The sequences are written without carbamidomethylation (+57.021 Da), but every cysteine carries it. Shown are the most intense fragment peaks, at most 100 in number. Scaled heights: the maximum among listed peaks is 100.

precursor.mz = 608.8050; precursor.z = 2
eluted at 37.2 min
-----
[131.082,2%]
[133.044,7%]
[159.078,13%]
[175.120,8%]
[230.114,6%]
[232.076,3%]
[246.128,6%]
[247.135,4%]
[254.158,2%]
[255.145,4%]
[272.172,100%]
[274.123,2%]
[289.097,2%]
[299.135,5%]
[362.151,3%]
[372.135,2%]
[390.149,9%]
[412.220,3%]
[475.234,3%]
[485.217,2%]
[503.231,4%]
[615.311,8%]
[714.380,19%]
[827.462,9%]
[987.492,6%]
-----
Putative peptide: TGACIVEVDPR
Estimated probability: 99%
Other contenders: none in contention
PTMs: only the fixed ones
Theoretical neutral mass: 1215.5918 Da
Cleavages seen: 7 of 10
Protein: GDP-mannose 4,6-dehydratase (gmd, Q57EK3)
Measured neutral mass: 1215.595 Da
Marked peaks:
272.172	y2+
714.380	y6+
159.078	b2+
827.462	y7+
390.149	b4+
615.311	y5+
175.120	y1+
133.044	Imm-C(cam)
246.128	int(CI-CO)
230.114	b3+
987.492	y8+
255.145	y2-NH3+
503.231	b5+
362.151	a4+
475.234	a5+
232.076	int(AC)
289.097	int(GAC)
274.123	int(CI)
131.082	a2+
485.217	b5-H2O+
372.135	b4-H2O+

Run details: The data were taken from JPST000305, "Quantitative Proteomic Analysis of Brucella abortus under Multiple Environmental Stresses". Material from Brucella abortus was analysed. Conditions of this sample: strain: 104-M; material: cells. Protease for the digest: trypsin. For these measurements the instrument was Q Exactive.